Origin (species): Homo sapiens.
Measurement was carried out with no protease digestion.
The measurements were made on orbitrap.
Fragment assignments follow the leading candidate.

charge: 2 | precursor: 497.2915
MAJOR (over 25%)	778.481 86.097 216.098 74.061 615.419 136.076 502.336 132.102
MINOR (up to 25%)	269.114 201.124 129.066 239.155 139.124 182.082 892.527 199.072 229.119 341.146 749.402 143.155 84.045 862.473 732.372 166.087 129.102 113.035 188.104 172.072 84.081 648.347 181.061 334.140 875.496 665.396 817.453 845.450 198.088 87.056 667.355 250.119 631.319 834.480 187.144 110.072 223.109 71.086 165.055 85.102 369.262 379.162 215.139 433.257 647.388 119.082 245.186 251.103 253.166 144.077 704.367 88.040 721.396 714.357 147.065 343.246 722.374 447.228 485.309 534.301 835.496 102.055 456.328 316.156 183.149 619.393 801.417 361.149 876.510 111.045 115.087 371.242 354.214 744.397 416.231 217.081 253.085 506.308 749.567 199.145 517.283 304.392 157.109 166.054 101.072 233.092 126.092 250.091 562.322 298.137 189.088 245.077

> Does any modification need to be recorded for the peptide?
No, nothing to report.

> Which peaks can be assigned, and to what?
74.061 = a1, 86.097 = immonium L/I, 87.056 = immonium N, 132.102 = y1, 136.076 = immonium Y, 187.144 = int(TL-CO), 188.104 = a2, 198.088 = b2-H2O, 199.072 = b2-NH3, 215.139 = int(TL), 216.098 = b2, 245.186 = y2, 361.149 = b3-H2O, 371.242 = int(LRT), 379.162 = b3, 433.257 = int(YLR), 485.309 = y4-NH3, 502.336 = y4, 534.301 = int(YLRT), 615.419 = y5, 631.319 = b5-NH3, 648.347 = b5, 721.396 = a6, 732.372 = b6-NH3, 749.402 = b6, 778.481 = y6, 834.480 = a7, 845.450 = b7-NH3, 862.473 = b7, 875.496 = y7-NH3, 892.527 = y7

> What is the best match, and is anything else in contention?
TNYLRTLI (prob. 99%)